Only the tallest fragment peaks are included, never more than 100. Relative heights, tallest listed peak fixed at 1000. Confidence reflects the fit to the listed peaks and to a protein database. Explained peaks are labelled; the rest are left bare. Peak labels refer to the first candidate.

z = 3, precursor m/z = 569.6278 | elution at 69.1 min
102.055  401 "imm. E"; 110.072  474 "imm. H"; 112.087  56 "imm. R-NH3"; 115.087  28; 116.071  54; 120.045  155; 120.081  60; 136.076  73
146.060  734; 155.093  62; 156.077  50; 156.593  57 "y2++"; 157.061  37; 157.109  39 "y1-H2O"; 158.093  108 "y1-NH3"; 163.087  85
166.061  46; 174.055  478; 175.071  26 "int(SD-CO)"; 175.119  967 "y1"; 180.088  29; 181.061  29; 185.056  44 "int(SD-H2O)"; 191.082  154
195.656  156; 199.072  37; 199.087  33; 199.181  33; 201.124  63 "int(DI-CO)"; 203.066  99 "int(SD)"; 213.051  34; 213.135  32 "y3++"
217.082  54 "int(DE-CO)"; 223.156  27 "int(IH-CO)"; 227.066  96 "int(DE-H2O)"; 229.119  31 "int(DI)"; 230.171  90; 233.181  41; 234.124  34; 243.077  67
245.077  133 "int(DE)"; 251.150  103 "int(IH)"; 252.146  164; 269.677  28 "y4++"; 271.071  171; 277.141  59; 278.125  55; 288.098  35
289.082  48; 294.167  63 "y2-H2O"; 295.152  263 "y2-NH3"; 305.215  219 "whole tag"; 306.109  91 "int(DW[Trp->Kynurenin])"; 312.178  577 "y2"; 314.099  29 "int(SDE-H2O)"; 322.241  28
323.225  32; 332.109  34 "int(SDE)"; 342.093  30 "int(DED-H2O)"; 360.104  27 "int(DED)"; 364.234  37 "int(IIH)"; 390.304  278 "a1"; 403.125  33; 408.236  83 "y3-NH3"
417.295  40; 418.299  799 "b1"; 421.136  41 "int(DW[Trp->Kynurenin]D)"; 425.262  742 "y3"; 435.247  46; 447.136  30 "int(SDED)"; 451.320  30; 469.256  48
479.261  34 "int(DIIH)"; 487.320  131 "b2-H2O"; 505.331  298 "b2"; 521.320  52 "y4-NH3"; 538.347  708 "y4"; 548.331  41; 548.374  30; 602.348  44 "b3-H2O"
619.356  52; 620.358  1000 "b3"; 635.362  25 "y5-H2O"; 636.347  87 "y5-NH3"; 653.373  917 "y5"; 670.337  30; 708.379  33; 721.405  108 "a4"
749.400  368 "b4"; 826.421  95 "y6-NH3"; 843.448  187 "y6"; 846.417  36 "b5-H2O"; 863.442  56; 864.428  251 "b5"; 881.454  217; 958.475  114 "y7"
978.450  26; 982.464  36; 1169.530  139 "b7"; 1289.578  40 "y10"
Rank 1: [TMTpro]-ISDEDW[Trp->Kynurenin]DIIHR - 0.90
PTMs: a TMTpro tag on the N-terminus and oxidation to kynurenine on W6
Formula: C68[13C]7H116N18[15N]2O25
Precursor mass error: +1.2 ppm
Cleavages seen: 10 of 10
Protein: Peroxisomal multifunctional enzyme type 2 (HSD17B4, P51659)
Residues: 111-121
Species: Homo sapiens
Measured neutral mass: 1705.862 Da
Order taken from the database: none

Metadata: Host proteins cross-linked to influenza A haemagglutinin were knocked down by siRNA in A549 cells, and the effect on the host proteome and on haemagglutinin glycosylation after infection was measured. Full proteome and glycopeptide-enriched samples were TMT-labelled, pooled and pre-fractionated before LC-MS/MS; these runs are full-proteome fractions of one TMT set. Conditions of this sample: organism: Homo sapiens; influenza A virus; strain: A549; material: cells; fraction: F14. Proteins were cut into peptides with trypsin. Fragmentation method: HCD.